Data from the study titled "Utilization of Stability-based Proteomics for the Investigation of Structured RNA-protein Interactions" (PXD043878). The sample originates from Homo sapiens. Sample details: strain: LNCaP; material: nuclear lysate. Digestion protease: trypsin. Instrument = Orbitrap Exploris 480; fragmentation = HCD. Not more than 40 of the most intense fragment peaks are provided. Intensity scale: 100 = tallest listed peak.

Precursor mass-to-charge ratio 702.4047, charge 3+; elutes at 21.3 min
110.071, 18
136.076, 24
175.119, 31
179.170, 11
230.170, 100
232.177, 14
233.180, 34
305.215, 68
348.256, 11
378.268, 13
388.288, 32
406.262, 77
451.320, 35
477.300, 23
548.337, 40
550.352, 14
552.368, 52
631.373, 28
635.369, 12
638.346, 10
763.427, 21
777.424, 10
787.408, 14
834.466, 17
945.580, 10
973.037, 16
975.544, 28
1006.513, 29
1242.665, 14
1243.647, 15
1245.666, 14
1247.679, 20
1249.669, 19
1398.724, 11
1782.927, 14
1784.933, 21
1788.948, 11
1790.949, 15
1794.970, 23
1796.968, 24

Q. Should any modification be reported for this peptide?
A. Reportable modification: yes; a TMTpro tag on the N-terminus, a TMTpro tag on K10 and a TMTpro tag on K13.

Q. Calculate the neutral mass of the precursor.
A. Mass (neutral) 2104.192 Da, computed as (m/z − 1.00728) × 3.

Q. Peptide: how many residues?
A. 13 residues.

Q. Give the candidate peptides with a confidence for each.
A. (tmtpro)-TAASGAAGDK(tmtpro)DTK(tmtpro), 0.99

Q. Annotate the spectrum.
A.
451.320: y1
552.368: y2
550.352: y4++
406.262: b1
477.300: b2
548.337: b3
635.369: b4
763.427: b6
834.466: b7
1006.513: b9
777.424: b11++
378.268: a1
305.215: tag ion

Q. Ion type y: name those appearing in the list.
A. y1, y2 and y4.

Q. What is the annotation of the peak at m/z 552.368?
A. Ion: y2. m/z: 552.368. Corresponds to the last 2 residues (TK), charge 1+.